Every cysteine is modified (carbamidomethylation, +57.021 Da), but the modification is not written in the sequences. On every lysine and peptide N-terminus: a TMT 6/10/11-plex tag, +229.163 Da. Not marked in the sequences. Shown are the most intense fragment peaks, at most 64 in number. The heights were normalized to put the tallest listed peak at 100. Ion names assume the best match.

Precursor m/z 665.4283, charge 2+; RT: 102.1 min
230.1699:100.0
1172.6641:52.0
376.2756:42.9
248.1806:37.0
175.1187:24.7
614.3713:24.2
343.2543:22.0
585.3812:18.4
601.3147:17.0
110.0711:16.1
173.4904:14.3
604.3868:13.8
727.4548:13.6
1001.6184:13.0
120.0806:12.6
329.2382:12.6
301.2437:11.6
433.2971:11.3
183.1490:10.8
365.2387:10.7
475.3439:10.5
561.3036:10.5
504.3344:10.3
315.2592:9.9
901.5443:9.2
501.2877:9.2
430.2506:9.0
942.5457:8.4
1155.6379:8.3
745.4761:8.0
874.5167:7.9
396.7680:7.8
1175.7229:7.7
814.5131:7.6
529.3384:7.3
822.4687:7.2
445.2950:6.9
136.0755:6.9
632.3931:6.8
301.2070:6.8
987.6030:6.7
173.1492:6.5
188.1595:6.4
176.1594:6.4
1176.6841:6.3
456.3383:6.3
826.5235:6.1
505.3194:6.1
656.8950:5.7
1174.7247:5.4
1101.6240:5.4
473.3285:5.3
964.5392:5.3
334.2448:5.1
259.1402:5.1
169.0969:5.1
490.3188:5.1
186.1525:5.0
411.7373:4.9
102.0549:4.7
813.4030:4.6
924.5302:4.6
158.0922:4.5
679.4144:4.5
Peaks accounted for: {"y1": 376.2756, "y2": 433.2971, "y3": 504.3344, "y4": 632.3931, "y5": 745.4761, "y6": 874.5167, "y7": 987.6030, "b1": 343.2543, "b2": 456.3383, "b3": 585.3812, "b5": 826.5235, "a1": 315.2592, "imm E": 102.0549, "whole tag": 230.1699}
Suggested sequence: LIEIQAGK 99%
Mods: only the fixed ones
Molecular formula: C55[13C]8H110N12[15N]2O16
Calculated mass: 1328.8433 Da
Matched intensity: 34%
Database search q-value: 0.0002
Observed mass: 1328.842 Da

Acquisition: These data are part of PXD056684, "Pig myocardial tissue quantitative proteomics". The analysed material came from Sus scrofa domesticus. Sample details: strain: Large White; material: myocardial tissue. Enzymatic digestion was performed using trypsin. Which instrument and fragmentation? Orbitrap Fusion and HCD.